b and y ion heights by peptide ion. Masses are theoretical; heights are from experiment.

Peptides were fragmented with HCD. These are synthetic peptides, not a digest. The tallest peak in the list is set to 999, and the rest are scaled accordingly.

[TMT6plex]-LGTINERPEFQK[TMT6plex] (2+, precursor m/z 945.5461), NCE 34
peak 343.254 766 = b1
peak 376.276 899 = y1
peak 400.276 233 = b2
peak 501.323 433 = b3
peak 504.334 300 = y2
peak 507.301 166 = b7^2+
peak 517.303 500 = y6^2+
peak 614.407 300 = b4
peak 651.403 566 = y3
peak 728.450 233 = b5
peak 757.912 366 = b11^2+
peak 857.493 433 = b6
peak 877.498 999 = y5
peak 1013.594 466 = b7
peak 1033.599 533 = y6
peak 1239.689 333 = b9
peak 1276.685 233 = y8
peak 1514.816 200 = b11
peak 1547.838 433 = y11

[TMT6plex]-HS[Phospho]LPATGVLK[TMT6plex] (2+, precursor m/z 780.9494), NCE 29
peak 367.229 519 = b1
peak 376.276 519 = y1
peak 489.360 210 = y2
peak 534.227 80 = b2
peak 588.428 40 = y3
peak 593.315 30 = b9^2+
peak 645.450 150 = y4
peak 647.312 50 = b3
peak 746.497 120 = y5
peak 817.534 60 = y6
peak 914.587 999 = y7
peak 1027.671 280 = y8
peak 1072.539 20 = b8
peak 1185.623 40 = b9

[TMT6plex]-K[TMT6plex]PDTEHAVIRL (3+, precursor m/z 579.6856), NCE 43
peak 132.102 30 = y1
peak 288.203 140 = y2
peak 294.218 310 = b1^2+
peak 354.729 60 = y6^2+
peak 400.258 999 = b3^2+
peak 401.287 50 = y3
peak 450.781 90 = b4^2+
peak 469.775 10 = y8^2+
peak 500.355 90 = y4
peak 515.303 909 = b5^2+
peak 527.288 50 = y9^2+
peak 571.393 240 = y5
peak 575.814 30 = y10^2+
peak 583.832 480 = b6^2+
peak 587.428 150 = b1
peak 619.351 270 = b7^2+
peak 668.885 70 = b8^2+
peak 708.452 210 = y6
peak 725.427 60 = b9^2+
peak 799.508 50 = b3
peak 837.494 40 = y7
peak 900.555 10 = b4
peak 938.542 220 = y8
peak 1029.598 50 = b5
peak 1053.569 30 = y9
peak 1150.621 240 = y10

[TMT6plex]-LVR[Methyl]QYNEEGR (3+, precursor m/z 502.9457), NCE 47
peak 175.119 659 = y1
peak 232.140 929 = y2
peak 306.723 100 = b3^2+
peak 343.254 999 = b1
peak 361.183 350 = y3
peak 370.753 80 = b4^2+
peak 442.323 470 = b2
peak 452.284 60 = b5^2+
peak 490.226 190 = y4
peak 509.306 170 = b6^2+
peak 573.827 90 = b7^2+
peak 604.269 310 = y5
peak 767.332 260 = y6
peak 895.390 130 = y7

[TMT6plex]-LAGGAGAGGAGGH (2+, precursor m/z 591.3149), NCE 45
peak 156.077 999 = y1
peak 213.098 260 = y2
peak 270.120 170 = y3
peak 341.157 60 = y4
peak 343.254 250 = b1
peak 398.178 40 = y5
peak 414.291 140 = b2
peak 455.200 50 = y6
peak 471.313 80 = b3
peak 526.237 10 = y7
peak 528.334 180 = b4
peak 583.258 20 = y8
peak 599.371 110 = b5
peak 656.393 270 = b6
peak 727.430 70 = b7
peak 784.451 70 = b8
peak 841.473 110 = b9
peak 912.510 30 = b10
peak 969.531 30 = b11

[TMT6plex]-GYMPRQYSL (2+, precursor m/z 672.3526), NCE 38
peak 132.102 70 = y1
peak 219.134 210 = y2
peak 287.192 160 = b1
peak 382.197 20 = y3
peak 417.728 410 = b5^2+
peak 450.255 400 = b2
peak 481.758 100 = b6^2+
peak 510.256 10 = y4
peak 529.260 10 = y8^2+
peak 563.289 80 = b7^2+
peak 581.295 999 = b3
peak 606.805 150 = b8^2+
peak 666.357 20 = y5
peak 678.348 40 = b4
peak 763.410 170 = y6
peak 834.449 50 = b5
peak 894.450 60 = y7
peak 1057.514 70 = y8

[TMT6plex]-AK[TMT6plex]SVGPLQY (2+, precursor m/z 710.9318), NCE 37
peak 182.081 60 = y1
peak 301.207 70 = b1
peak 310.140 70 = y2
peak 422.786 320 = b4^2+
peak 423.224 10 = y3
peak 451.297 999 = b5^2+
peak 499.824 350 = b6^2+
peak 520.277 40 = y4
peak 556.366 809 = b7^2+
peak 577.298 40 = y5
peak 620.395 739 = b8^2+
peak 658.465 160 = b2
peak 676.366 10 = y6
peak 745.497 310 = b3
peak 844.566 250 = b4
peak 901.587 440 = b5
peak 998.640 40 = b6
peak 1111.724 190 = b7
peak 1120.656 50 = y8
peak 1239.782 10 = b8

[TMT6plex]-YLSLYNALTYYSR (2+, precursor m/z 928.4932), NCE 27
peak 175.119 290 = y1
peak 262.151 100 = y2
peak 393.234 999 = b1
peak 425.214 120 = y3
peak 506.318 829 = b2
peak 588.278 120 = y4
peak 593.350 460 = b3
peak 689.325 200 = y5
peak 706.434 420 = b4
peak 802.409 120 = y6
peak 869.497 410 = b5
peak 873.446 180 = y7
peak 983.540 170 = b6
peak 987.489 280 = y8
peak 1054.577 220 = b7
peak 1150.553 470 = y9
peak 1167.661 280 = b8
peak 1263.637 210 = y10
peak 1268.709 150 = b9
peak 1350.669 460 = y11
peak 1463.753 440 = y12

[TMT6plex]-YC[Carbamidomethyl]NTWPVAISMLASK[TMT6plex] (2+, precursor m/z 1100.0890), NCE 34
peak 376.276 340 = y1
peak 393.234 280 = b1
peak 463.308 390 = y2
peak 534.345 350 = y3
peak 553.264 170 = b2
peak 647.429 190 = y4
peak 667.307 240 = b3
peak 768.355 649 = b4
peak 778.469 120 = y5
peak 865.501 480 = y6
peak 954.434 999 = b5
peak 978.586 210 = y7
peak 1049.623 240 = y8
peak 1148.691 40 = y9
peak 1150.555 170 = b7
peak 1221.592 150 = b8
peak 1245.744 819 = y10
peak 1334.677 100 = b9
peak 1421.708 40 = b10
peak 1431.823 100 = y11
peak 1532.871 40 = y12
peak 1646.914 30 = y13
peak 1665.833 20 = b12

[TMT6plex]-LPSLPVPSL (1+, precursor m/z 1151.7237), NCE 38
peak 219.134 50 = y2
peak 316.187 509 = y3
peak 343.254 999 = b1
peak 415.255 20 = y4
peak 440.307 80 = b2
peak 512.308 30 = y5
peak 527.339 519 = b3
peak 640.423 450 = b4
peak 737.476 80 = b5
peak 836.544 70 = b6